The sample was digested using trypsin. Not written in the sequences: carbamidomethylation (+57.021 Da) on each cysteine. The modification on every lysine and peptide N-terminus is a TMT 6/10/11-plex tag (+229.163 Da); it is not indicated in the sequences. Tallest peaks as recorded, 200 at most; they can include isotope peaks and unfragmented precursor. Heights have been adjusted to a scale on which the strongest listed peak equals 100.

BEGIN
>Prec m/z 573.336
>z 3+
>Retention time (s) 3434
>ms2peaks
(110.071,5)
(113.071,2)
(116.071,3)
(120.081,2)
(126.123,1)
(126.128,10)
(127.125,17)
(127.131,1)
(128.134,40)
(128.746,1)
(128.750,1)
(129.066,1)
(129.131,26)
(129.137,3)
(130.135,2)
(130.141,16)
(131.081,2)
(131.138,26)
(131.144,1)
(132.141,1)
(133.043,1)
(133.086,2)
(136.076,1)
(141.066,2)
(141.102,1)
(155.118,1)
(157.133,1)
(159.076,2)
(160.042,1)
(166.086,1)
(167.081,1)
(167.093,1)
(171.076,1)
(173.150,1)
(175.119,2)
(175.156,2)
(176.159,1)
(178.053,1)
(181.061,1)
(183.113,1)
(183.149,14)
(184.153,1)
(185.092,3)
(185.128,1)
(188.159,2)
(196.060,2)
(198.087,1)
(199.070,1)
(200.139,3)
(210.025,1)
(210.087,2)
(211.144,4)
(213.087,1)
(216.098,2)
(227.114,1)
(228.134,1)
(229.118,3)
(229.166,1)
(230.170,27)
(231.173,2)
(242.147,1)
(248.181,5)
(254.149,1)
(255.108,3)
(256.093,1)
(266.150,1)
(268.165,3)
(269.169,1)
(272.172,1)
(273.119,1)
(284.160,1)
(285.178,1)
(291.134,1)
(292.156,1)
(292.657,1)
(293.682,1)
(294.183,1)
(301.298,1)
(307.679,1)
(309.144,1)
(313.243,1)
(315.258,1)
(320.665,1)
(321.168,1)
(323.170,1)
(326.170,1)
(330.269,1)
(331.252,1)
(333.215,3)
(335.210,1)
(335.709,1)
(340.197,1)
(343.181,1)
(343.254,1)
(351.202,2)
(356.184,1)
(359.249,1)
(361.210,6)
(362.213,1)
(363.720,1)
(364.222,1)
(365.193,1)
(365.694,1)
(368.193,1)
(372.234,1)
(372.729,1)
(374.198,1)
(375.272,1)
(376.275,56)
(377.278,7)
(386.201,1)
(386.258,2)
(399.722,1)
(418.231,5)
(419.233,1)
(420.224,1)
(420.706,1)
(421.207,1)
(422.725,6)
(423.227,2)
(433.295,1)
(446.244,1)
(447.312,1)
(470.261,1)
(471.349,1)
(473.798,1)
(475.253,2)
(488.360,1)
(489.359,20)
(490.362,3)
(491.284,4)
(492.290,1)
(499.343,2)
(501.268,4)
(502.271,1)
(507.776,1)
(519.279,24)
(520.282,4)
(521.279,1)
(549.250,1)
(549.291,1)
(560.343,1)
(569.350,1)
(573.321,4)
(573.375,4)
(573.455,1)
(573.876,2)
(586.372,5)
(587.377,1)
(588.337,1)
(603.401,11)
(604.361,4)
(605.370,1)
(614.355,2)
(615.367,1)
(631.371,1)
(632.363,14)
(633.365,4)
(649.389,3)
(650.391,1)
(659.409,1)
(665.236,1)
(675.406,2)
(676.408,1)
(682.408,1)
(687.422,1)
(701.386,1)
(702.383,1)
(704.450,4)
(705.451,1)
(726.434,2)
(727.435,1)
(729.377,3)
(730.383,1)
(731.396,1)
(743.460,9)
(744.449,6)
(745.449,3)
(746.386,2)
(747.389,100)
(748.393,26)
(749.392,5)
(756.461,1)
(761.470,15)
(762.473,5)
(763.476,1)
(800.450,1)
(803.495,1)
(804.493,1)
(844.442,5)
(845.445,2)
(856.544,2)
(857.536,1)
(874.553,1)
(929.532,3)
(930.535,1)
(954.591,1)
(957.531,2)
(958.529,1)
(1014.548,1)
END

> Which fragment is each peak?
376.275  y1 +K
489.359  y2 +I
603.401  y3 +N
704.450  y4 +T
761.470  y5 +G
874.553  y6 +L
361.210  b1 +M
418.231  b2 +G
519.279  b3 +T
632.363  b4 +L
747.389  b5 +D
844.442  b6 +P
957.531  b7 +L
1014.548  b8 +G
359.249  y1-NH3
471.349  y2-H2O
586.372  y3-NH3
687.422  y4-NH3
743.460  y5-H2O
744.449  y5-NH3
372.234  y5-H2O²⁺
372.729  y5-NH3²⁺
856.544  y6-H2O
857.536  y6-NH3
501.268  b3-H2O
614.355  b4-H2O
729.377  b5-H2O
333.215  a1
491.284  a3
929.532  a7
131.081  int(GT-CO)
141.066  int(GT-H2O)
159.076  int(GT)
183.149  int(PL-CO)
185.092  int(DP-CO)
198.087  int(TN-H2O)
200.139  int(NI-CO)
211.144  int(PL)
213.087  int(DP)
216.098  int(TN)
228.134  int(NI)
229.118  int(LD)
255.108  int(GTN-H2O)
268.165  int(PLG)
273.119  int(GTN)
326.170  int(LDP)
386.201  int(LGTN)
230.170  cleaved tag
126.123  reporter
126.128  reporter
127.125  reporter
127.131  reporter
128.134  reporter
129.131  reporter
129.137  reporter
130.135  reporter
130.141  reporter
131.138  reporter
131.144  reporter
132.141  reporter iso1
184.153  int(PL-CO) iso1
231.173  cleaved tag iso1
269.169  int(PLG) iso1
362.213  b1 iso1
377.278  y1 iso1
419.233  b2 iso1
490.362  y2 iso1
492.290  a3 iso1
502.271  b3-H2O iso1
520.282  b3 iso1
587.377  y3-NH3 iso1
633.365  b4 iso1
705.451  y4 iso1
730.383  b5-H2O iso1
745.449  y5-NH3 iso1
748.393  b5 iso1
749.392  b5 iso2
762.473  y5 iso1
763.476  y5 iso2
845.445  b6 iso1
930.535  a7 iso1
958.529  b7 iso1

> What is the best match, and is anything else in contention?
MGTLDPLGTNIK (prob. 99%)

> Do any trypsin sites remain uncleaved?
Zero missed sites.

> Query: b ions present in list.
b1, b2, b3, b4, b5, b6, b7 and b8.

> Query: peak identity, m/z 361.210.
Ion: b1. m/z: 361.210. Corresponds to the first residue (M), charge 1+.